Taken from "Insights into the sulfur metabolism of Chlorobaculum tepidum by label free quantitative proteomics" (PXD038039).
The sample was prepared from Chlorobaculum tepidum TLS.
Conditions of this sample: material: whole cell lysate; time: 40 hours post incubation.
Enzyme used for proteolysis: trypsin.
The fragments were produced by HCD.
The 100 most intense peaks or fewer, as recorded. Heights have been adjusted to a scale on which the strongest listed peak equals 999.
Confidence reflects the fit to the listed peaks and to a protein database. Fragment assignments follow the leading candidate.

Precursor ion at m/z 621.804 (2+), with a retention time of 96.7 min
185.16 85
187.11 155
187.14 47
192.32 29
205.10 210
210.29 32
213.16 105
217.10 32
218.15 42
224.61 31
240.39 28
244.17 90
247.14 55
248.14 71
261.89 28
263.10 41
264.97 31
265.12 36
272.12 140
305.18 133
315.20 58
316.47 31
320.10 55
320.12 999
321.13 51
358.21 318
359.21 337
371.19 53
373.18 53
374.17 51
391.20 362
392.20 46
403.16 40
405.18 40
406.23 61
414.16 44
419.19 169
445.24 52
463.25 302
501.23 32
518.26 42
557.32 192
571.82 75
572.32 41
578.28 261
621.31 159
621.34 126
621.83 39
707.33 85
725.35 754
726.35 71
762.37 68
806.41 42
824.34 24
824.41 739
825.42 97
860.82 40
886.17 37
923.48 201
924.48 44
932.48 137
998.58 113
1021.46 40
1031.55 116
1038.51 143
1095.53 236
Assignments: b2+ = 205.10 | y2+ = 218.15 | int. VF = 247.14 | int. FN(deam) = 263.10 | int. GDV = 272.12 | y3+ = 305.18 | b3+ = 320.12 | b3+ 13C = 321.13 | int. GDVV = 371.19 | a4+ = 391.20 | a4+ 13C = 392.20 | y4+ = 406.23 | b4+ = 419.19 | y5-H2O+ = 445.24 | y5+ = 463.25 | b5+ = 518.26 | y6+ = 578.28 | y7-H2O+ = 707.33 | y7+ = 725.35 | y7+ 13C = 726.35 | y8-H2O+ = 806.41 | y8+ = 824.41 | y8+ 13C = 825.42 | y9+ = 923.48 | y9+ 13C = 924.48 | y10+ = 1038.51 | y11+ = 1095.53
Best hit: FGDVVFN(deam)GTSAK
Confidence in the match: 99%
Competing matches: nothing close
Modified residues: deamidation on N7
Elemental formula: C56H83N13O19
Monoisotopic mass: 1241.5928 Da
Bond coverage: 10 of 11
Protein: Photosystem P840 reaction center, large subunit (CT2020, Q8KAY0)
Organism: Chlorobaculum tepidum
Precursor neutral mass: 1241.593 Da
Order not shown by the fragments: A11-K12